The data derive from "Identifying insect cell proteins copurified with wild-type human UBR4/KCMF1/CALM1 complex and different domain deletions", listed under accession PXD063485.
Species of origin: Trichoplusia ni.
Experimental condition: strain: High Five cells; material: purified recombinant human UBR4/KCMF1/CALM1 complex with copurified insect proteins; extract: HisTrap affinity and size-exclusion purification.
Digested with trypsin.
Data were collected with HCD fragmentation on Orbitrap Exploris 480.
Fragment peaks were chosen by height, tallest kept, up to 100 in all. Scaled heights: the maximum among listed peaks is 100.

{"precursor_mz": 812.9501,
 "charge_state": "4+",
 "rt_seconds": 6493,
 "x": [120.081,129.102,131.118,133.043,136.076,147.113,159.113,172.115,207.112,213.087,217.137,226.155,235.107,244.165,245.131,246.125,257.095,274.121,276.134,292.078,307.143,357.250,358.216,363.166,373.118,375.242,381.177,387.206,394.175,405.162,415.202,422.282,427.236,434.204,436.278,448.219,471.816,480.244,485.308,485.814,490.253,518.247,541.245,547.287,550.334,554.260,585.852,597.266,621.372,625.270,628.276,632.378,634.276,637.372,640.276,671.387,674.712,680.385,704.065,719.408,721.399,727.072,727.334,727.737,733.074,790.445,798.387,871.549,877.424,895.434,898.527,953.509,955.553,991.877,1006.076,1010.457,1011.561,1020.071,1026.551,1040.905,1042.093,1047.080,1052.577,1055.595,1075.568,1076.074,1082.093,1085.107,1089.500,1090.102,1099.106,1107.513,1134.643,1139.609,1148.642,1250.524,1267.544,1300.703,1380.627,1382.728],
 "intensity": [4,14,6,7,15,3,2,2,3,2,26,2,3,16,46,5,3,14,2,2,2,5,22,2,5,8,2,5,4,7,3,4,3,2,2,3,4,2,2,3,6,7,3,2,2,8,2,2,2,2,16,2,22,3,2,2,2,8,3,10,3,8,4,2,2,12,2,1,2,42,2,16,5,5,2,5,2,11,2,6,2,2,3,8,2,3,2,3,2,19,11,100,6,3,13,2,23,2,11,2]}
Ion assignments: y1 = 147.113 | y2 = 244.165 | y3 = 357.250 | y4 = 485.308 | y5 = 632.378 | y6 = 719.408 | y7 = 790.445 | y8 = 953.509 | y9 = 1052.577 | y10 = 1139.609 | y20++ = 1075.568 | y27+++ = 991.877 | y28+++ = 1040.905 | b3 = 375.242 | b7 = 871.549 | b7++ = 436.278 | b8++ = 485.814 | b9++ = 550.334 | b10++ = 585.852 | b11++ = 621.372 | b16++ = 898.527 | b17++ = 955.553 | b17+++ = 637.372 | b18++ = 1020.071 | b18+++ = 680.385 | b19++ = 1055.595 | b19+++ = 704.065 | b20++ = 1099.106 | b20+++ = 733.074 | b21++ = 1148.642 | y1-H2O = 129.102 | y2-H2O = 226.155 | b3-NH3 = 358.216 | b18-NH3++ = 1011.561 | b19-NH3++ = 1047.080 | b20-H2O++ = 1090.102 | b24-NH3++ = 1300.703 | internal-SFQ = 363.166 | internal-ASFQ = 434.204 | Imm-F = 120.081 | Imm-Y = 136.076 | y20++ iso1 = 1076.074
Top candidate: KFVIRNIVEAAAVRDINEASVYASFQLPK
Confidence: 99%
Other possibilities: n/a
Calculated monoisotopic mass: 3247.7717 Da
Precursor error: -0.1 ppm
Explained intensity: 36%
Protein: 40S ribosomal protein S26 (LOC113503792, A0A7E5WLS0)
Position in protein: 73-101
Precursor neutral mass: 3247.771 Da